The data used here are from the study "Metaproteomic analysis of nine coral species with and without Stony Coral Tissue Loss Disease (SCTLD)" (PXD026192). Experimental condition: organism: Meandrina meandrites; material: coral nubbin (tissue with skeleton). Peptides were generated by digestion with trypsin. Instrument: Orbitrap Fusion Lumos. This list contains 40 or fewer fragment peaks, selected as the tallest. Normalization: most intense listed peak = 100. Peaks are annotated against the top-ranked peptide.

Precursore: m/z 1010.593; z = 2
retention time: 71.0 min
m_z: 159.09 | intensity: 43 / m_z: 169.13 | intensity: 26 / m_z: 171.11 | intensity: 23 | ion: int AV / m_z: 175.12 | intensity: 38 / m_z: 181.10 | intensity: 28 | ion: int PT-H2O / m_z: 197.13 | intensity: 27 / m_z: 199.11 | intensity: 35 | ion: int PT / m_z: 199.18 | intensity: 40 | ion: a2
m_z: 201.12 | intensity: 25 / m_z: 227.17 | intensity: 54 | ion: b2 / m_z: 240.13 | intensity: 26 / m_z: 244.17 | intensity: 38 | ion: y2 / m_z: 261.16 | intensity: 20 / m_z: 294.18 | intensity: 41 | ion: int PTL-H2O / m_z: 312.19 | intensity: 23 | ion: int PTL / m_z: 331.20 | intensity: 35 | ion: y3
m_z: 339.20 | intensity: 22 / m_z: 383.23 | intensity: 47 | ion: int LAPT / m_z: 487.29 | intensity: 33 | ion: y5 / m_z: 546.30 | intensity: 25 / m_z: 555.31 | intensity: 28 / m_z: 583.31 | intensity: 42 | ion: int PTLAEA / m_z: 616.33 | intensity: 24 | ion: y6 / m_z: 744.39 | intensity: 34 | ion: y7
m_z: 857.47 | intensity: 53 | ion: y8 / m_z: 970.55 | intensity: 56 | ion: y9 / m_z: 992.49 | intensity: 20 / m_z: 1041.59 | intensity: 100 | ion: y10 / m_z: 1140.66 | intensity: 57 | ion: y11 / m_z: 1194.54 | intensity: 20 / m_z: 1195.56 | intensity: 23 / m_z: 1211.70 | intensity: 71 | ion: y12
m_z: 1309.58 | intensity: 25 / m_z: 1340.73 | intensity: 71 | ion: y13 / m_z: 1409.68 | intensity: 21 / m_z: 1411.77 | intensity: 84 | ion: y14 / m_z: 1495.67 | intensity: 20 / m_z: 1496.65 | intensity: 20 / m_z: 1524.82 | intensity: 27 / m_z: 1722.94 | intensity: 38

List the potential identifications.
ILAPTLAEAVALLQEGVSPK
Chance of being right: 0.99

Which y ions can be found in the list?
y2, y3, y5, y6, y7, y8, y9, y10, y11, y12, y13 and y14.

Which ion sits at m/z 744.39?
m/z 744.39 = y7; the last 7 residues (QEGVSPK), charge 1+.

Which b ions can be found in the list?
b2.